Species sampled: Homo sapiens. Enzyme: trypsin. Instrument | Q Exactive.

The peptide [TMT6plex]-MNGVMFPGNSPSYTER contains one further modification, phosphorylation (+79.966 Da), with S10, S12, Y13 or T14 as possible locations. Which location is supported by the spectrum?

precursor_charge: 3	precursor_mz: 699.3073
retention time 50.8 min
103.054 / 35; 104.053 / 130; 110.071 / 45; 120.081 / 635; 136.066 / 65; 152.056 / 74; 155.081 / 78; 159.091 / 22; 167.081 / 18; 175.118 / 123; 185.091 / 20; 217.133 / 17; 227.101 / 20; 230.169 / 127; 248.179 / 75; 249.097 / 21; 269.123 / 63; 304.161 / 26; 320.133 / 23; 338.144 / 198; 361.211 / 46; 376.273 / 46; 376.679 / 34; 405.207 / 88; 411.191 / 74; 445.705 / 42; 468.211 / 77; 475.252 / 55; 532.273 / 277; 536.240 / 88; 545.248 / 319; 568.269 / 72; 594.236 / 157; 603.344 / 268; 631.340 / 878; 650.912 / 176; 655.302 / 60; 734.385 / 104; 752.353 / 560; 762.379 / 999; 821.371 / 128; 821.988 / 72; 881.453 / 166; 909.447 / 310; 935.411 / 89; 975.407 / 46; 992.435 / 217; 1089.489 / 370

The site is S10, and the peptide is written [TMT6plex]-MNGVMFPGNS[Phospho]PSYTER. With the modification on S10 there is a fit to y6++ at 376.679, y5 at 655.302 and y6 at 752.353; with it on S12 there is not. Ion(s) y4 at 568.269, y5 at 655.302 and y6 at 752.353: match for S10, no match for Y13. ion(s): y3 at 405.207, y4 at 568.269 and y6 at 752.353 | fits: S10 | does not fit: T14.

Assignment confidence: 99%
Peak assignments: M immonium 104.053; F immonium 120.081; int(PG) 155.081; int(PS-H2O) 167.081; y1 175.118; int(PS) 185.091; cleaved tag 230.169; int(PGN) 269.123; y2 304.161; b1 361.211; y6++ 376.679; y3 405.207; y7-H3PO4++ 411.191; y8-H3PO4++ 468.211; b2 475.252; b3 532.273; y10-H3PO4++ 545.248; y4 568.269; y10++ 594.236; a4 603.344; b4 631.340; y5 655.302; a5 734.385; y6 752.353; b5 762.379; y7-H3PO4 821.371; a6 881.453; b6 909.447; y8-H3PO4 935.411; y9-H3PO4 992.435; y10-H3PO4 1089.489